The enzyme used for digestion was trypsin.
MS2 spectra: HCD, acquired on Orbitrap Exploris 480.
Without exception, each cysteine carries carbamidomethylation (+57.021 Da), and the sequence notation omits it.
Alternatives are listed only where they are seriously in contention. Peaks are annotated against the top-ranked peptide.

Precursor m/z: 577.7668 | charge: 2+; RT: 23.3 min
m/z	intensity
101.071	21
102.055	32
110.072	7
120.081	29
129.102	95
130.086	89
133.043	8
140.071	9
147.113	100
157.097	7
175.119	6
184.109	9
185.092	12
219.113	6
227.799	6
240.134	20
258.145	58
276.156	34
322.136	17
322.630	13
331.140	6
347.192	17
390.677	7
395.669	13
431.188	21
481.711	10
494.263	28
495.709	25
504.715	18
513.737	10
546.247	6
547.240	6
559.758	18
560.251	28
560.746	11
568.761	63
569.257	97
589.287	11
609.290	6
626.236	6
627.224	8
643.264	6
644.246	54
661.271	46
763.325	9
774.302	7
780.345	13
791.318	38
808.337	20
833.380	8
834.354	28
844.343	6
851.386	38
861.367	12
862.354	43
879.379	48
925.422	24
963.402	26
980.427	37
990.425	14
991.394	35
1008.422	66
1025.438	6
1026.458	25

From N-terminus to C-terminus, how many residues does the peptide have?
It has 9 residues.

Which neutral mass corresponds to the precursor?
Multiplying (m/z − 1.00728) by 2 gives a neutral mass of 1153.519 Da.

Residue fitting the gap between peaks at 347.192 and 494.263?
Delta = 147.071; match: phenylalanine (F) (residue mass 147.068).

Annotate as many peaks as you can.
147.11: y1 | 569.26: parent-NH3++ | 129.10: y1-H2O | 130.09: y1-NH3 | 1008.42: b8 | 568.76: parent-H2O++ | 258.15: y2-H2O | 644.25: b5-NH3 | 879.38: b7 | 661.27: b5 | 862.35: b7-NH3 | 851.39: a7 | 791.32: b6-NH3 | 980.43: a8 | 991.39: b8-NH3 | 276.16: y2 | 102.06: imm E | 120.08: imm F | 494.26: y4 | 495.71: b8-H2O++ | 1026.46: y8 | 925.42: y7 | 431.19: b7-H2O++ | 101.07: a1 | 808.34: b6 | 504.72: b8++ | 322.14: b5-H2O++ | 347.19: y3 | 322.63: b5-NH3++ | 395.67: b6-H2O++ | 780.35: a6 | 861.37: b7-H2O | 513.74: y8++ | 133.04: imm C(cam) | 546.25: b4 | 219.11: FA internal | 609.29: y5 | 331.14: b5++ | 643.26: b5-H2O

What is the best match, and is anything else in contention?
QTCRDFAEK (confidence 99%)

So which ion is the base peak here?
m/z 147.113 corresponds to y1, i.e. the last residue (K), charge 1+.

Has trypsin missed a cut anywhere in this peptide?
1: after R4.